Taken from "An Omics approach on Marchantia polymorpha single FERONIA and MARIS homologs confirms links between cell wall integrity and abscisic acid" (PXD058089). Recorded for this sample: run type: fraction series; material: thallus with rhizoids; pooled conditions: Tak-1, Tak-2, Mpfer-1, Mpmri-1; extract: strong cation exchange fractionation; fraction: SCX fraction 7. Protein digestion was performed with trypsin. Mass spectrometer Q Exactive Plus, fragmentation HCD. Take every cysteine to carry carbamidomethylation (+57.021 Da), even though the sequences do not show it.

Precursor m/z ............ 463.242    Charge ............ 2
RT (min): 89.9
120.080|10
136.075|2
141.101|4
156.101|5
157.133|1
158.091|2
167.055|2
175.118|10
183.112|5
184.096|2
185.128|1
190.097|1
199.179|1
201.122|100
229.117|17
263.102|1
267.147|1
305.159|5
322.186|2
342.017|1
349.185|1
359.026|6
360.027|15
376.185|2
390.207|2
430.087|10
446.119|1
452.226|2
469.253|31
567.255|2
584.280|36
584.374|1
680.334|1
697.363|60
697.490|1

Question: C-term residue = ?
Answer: Arginine, i.e. R.

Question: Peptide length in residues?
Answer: Length: 7 residues.

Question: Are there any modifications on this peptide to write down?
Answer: No, none to report.

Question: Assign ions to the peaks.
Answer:
y1+: 175.118
y2+: 322.186
y3+: 469.253
y4+: 584.280
y5+: 697.363
y5++: 349.185
b2+: 229.117
y1-NH3+: 158.091
y2-NH3+: 305.159
y3-NH3+: 452.226
y4-NH3+: 567.255
y5-NH3+: 680.334
a2+: 201.122
internal DF: 263.102
internal IDF: 376.185
imm(F): 120.080

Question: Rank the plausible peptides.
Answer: DIIDFFR (prob. 99%)